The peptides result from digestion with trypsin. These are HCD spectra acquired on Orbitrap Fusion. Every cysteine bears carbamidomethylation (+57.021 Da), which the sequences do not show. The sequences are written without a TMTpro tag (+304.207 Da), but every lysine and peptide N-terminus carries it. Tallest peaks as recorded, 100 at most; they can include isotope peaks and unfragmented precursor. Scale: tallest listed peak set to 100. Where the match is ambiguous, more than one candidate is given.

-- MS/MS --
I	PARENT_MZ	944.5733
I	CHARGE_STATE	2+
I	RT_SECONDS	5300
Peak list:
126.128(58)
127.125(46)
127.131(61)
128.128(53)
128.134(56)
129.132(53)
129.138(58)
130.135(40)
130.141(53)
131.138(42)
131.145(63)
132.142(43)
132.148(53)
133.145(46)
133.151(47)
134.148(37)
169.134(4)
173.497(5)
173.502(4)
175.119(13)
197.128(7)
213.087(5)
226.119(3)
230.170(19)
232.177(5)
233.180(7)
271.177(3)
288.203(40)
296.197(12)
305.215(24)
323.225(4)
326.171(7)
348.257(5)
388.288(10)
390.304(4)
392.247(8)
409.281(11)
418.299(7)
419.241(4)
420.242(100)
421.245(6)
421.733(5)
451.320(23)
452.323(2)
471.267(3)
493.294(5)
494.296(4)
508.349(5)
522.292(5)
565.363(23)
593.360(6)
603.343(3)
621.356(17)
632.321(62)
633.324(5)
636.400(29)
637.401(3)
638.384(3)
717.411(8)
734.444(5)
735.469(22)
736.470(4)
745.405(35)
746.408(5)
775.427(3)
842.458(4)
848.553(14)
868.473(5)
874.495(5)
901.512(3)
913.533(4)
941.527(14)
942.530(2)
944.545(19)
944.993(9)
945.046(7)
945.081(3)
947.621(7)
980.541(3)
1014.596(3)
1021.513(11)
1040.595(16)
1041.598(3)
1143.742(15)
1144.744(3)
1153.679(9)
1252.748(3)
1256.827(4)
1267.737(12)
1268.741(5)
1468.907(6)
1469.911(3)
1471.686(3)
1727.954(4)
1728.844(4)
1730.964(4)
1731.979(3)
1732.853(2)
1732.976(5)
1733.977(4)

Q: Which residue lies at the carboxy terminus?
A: Lysine, symbol K.

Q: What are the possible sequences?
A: {"DPDLPVVIVANK": "near certain, 99%"}

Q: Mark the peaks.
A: 126.128 = reporter ion, 127.125 = reporter ion, 127.131 = reporter ion, 128.128 = reporter ion, 128.134 = reporter ion, 129.132 = reporter ion, 129.138 = reporter ion, 130.135 = reporter ion, 130.141 = reporter ion, 131.138 = reporter ion, 131.145 = reporter ion, 132.142 = reporter ion, 132.148 = reporter ion, 133.145 = reporter ion, 133.151 = reporter ion, 134.148 = reporter ion, 169.134 = PV-CO internal, 197.128 = PV internal, 213.087 = PD internal, 296.197 = PVV internal, 305.215 = whole tag, 326.171 = PDL internal, 392.247 = a1+, 409.281 = LPVV internal, 420.242 = b1+, 421.245 = b1+ isotope, 451.320 = y1+, 452.323 = y1+ isotope, 508.349 = PVVIV internal, 522.292 = PDLPV internal, 565.363 = y2+, 632.321 = b3+, 633.324 = b3+ isotope, 636.400 = y3+, 637.401 = y3+ isotope, 717.411 = a4+, 735.469 = y4+, 736.470 = y4+ isotope, 745.405 = b4+, 746.408 = b4+ isotope, 842.458 = b5+, 848.553 = y5+, 913.533 = a6+, 941.527 = b6+, 942.530 = b6+ isotope, 947.621 = y6+, 1040.595 = b7+, 1041.598 = b7+ isotope, 1143.742 = y8+, 1144.744 = y8+ isotope, 1153.679 = b8+, 1252.748 = b9+, 1256.827 = y9+, 1468.907 = y11+, 1469.911 = y11+ isotope

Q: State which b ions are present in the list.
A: b1, b3, b4, b5, b6, b7, b8 and b9.

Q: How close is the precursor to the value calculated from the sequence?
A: With a calculated m/z of 944.5736, the error comes to -0.3 ppm.

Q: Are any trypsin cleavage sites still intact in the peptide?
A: No missed sites.